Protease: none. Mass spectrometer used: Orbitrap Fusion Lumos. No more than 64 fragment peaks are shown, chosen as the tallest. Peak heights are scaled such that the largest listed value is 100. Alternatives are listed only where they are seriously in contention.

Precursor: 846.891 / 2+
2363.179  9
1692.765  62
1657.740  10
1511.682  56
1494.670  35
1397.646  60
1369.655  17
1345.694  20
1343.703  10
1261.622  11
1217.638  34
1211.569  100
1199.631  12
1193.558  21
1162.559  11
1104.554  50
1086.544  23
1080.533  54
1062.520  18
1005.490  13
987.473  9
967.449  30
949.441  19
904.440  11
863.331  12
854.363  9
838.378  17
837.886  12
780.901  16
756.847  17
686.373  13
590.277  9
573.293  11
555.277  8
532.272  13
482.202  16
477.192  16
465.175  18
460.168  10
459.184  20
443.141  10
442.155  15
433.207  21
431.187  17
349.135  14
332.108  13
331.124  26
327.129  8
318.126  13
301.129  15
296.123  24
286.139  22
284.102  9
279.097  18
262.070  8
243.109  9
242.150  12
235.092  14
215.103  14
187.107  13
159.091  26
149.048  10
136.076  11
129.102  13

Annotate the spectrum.
b10 (1211.569) | precursor (1692.765) | b11 (1397.646) | b12 (1511.682) | b9 (1080.533) | b12-NH3 (1494.670) | b8 (967.449) | immonium W (159.091) | y2 (296.123) | b10-H2O (1193.558) | b8-H2O (949.441) | y3-NH3 (465.175) | y2-NH3 (279.097) | b9-H2O (1062.520) | a11 (1369.655) | precursor-NH3²⁺ (838.378) | y3 (482.202) | int WN (301.129) | a3 (318.126) | precursor-H2O²⁺ (837.886) | immonium Y (136.076) | b7 (854.363)

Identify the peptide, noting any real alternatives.
1) ESEKHQDILMWNY [firm]

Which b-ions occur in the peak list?
b7, b8, b9, b10, b11 and b12.

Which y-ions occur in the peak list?
y2 and y3.

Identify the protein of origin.
N-acetyllactosaminide beta-1,3-N-acetylglucosaminyltransferase 2 (B3GNT2, Q9NY97), residues 201 to 213.